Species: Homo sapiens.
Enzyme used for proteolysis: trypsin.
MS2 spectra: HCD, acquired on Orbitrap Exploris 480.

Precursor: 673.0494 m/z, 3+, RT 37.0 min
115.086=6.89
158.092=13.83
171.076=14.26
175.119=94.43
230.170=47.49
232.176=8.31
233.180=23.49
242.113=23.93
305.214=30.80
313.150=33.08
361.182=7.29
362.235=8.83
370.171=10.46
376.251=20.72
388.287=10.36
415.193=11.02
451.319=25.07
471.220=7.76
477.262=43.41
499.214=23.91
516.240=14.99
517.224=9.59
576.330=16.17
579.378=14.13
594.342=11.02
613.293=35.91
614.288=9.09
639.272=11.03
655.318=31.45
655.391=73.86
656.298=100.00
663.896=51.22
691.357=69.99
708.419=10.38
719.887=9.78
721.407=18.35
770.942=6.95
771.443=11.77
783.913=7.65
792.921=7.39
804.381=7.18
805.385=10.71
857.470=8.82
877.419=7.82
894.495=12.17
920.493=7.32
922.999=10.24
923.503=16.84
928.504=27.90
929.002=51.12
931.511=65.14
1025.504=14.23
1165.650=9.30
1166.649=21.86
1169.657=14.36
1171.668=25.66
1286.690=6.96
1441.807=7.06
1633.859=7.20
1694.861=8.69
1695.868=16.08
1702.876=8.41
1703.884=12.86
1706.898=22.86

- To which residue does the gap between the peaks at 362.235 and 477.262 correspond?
  The step is 115.027; aspartate (D) has residue mass 115.027 and matches it.

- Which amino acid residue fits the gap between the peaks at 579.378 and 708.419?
  Gap 129.041: glutamate (E), residue mass 129.043.

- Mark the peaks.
  451.319: y1; 579.378: y2; 708.419: y3; 663.896: y6(2+); 1441.807: y7; 721.407: y7(2+); 770.942: y8(2+); 362.235: b1; 477.262: b2; 576.330: b3; 691.357: b4; 877.419: b6; 719.887: b8(2+); 783.913: b9(2+); 305.214: tag ion; 771.443: y8(2+) 13C

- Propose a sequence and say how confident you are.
  [+304.2071]-GDVN[+0.9840]GEK[+304.2071]EQK[+304.2071] (99%)

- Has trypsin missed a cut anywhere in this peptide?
  It contains 1, located after K7.